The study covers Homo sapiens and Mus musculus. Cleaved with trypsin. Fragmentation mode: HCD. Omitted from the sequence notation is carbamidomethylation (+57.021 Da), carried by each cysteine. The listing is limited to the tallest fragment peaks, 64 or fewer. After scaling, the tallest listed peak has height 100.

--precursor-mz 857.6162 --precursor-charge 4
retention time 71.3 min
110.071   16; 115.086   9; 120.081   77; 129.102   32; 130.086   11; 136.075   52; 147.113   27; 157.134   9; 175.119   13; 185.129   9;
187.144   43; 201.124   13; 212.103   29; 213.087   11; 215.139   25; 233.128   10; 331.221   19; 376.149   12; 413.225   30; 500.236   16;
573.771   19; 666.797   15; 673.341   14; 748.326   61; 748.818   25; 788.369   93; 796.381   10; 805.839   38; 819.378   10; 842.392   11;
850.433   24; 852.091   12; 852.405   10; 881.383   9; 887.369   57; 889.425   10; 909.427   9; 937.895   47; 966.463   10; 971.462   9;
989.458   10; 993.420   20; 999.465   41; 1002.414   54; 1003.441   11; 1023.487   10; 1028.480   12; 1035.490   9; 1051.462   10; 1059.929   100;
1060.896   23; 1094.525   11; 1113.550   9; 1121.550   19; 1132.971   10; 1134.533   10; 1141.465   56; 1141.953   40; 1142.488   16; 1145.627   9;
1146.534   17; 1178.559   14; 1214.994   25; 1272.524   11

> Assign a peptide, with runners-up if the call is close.
GRAQPYDPNFYDETYDYGGFTMMFDDRR
Certainty: almost certain

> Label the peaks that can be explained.
immonium F = 120.081, immonium Y = 136.075, y1+ = 175.119, internal PN = 212.103, internal DP = 213.087, y2+ = 331.221, internal PYD = 376.149, b4+ = 413.225, b9++ = 500.236, b10++ = 573.771, y11++ = 666.797, b6+ = 673.341, y12++ = 748.326, b7+ = 788.369, y13++ = 805.839, y14++ = 887.369, y15++ = 937.895, y16-H2O++ = 993.420, b9+ = 999.465, y16++ = 1002.414, y17++ = 1059.929, y18++ = 1141.465, b10+ = 1146.534, y19++ = 1214.994

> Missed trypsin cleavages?
2 left uncut: after R2 and R27.

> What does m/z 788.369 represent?
The ion observed at m/z 788.369 is b7+. It represents the first 7 residues (GRAQPYD), charge 1+.

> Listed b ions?
b4, b6, b7, b9 and b10.

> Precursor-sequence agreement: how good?
Theoretical m/z = 857.6159, thus error = +0.3 ppm.